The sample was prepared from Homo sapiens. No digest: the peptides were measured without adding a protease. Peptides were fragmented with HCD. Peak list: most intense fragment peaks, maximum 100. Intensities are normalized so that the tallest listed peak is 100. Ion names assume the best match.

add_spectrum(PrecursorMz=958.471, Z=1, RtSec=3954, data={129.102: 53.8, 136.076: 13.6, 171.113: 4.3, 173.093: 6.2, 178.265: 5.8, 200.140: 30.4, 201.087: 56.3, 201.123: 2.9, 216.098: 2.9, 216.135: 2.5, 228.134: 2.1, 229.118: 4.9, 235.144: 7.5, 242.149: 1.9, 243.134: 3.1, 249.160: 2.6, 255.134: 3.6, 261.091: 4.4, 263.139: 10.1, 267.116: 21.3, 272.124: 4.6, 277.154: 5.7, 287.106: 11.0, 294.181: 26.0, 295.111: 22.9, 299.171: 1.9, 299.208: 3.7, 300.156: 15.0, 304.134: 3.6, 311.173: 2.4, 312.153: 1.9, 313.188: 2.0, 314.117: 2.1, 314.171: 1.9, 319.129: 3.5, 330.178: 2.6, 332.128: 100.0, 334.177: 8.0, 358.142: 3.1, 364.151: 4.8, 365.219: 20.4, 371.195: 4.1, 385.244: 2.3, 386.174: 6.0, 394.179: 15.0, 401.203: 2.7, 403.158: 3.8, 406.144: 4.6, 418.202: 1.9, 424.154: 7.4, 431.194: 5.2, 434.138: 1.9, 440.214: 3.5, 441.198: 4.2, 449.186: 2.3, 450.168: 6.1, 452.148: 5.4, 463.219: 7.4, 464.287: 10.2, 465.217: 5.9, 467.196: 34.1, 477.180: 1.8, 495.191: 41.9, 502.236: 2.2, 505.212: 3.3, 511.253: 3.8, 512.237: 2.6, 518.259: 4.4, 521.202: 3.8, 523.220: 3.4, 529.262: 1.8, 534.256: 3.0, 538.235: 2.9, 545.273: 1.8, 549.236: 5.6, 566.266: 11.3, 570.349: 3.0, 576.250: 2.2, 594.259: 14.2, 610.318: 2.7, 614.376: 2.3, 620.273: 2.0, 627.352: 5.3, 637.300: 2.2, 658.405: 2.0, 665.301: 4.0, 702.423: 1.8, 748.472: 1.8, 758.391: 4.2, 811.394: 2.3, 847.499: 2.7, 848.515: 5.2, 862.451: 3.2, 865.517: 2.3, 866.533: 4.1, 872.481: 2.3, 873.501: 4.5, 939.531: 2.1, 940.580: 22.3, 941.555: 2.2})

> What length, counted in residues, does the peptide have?
Its length is 8 residues.

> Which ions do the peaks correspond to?
294.181: y2+
365.219: y3+
464.287: y4+
627.352: y5+
758.391: y6+
201.087: b2+
332.128: b3+
495.191: b4+
594.259: b5+
665.301: b6+
477.180: b4-H2O+
576.250: b5-H2O+
173.093: a2+
304.134: a3+
467.196: a4+
566.266: a5+
637.300: a6+
299.208: VAK internal
334.177: YVA internal
394.179: MYV internal
406.144: EMY-H2O internal
424.154: EMY internal
465.217: MYVA internal
523.220: EMYV internal
136.076: imm(Y)

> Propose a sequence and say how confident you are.
AEMYVAKF
ID confidence: 99%

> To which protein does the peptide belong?
Elongation factor 2 (EEF2, P13639), residues 229 to 236.

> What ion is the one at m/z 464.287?
m/z: 464.287 | Ion: y4+ | Description: the last 4 residues (VAKF), charge 1+

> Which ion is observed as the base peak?
The peak at m/z 332.128 is the ion b3+, which here means the first 3 residues (AEM), charge 1+.